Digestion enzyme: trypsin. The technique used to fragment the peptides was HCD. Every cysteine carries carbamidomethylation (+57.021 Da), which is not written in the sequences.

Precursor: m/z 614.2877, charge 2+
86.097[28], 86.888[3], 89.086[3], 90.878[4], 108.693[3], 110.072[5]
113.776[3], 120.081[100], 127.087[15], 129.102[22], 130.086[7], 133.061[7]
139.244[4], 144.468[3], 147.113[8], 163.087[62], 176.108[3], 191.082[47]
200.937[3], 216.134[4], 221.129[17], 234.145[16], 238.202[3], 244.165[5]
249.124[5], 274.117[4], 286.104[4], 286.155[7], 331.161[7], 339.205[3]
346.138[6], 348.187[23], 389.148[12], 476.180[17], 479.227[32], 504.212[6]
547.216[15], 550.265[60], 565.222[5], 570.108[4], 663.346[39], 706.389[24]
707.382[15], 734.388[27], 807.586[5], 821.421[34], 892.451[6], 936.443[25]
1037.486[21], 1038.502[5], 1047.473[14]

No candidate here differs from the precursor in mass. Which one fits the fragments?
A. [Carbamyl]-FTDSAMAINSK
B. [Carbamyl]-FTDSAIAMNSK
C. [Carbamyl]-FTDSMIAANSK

B, i.e. [Carbamyl]-FTDSAIAMNSK. How many b and y ions match? 10 for A, 12 for B and 8 for C.

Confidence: firm, 99%
Explained peaks: 120.081 is immonium F; 163.087 is a1; 550.265 is y5; 191.082 is b1; 663.346 is y6; 821.421 is y8; 479.227 is y4; 86.097 is immonium L/I; 734.388 is y7; 936.443 is y9; 348.187 is y3; 129.102 is y1-H2O; 1037.486 is y10; 476.180 is b4-H2O; 234.145 is y2; 547.216 is b5-H2O; 389.148 is b3-H2O; 147.113 is y1; 130.086 is y1-NH3; 331.161 is y3-NH3; 565.222 is b5; 216.134 is y2-H2O; 274.117 is b2-H2O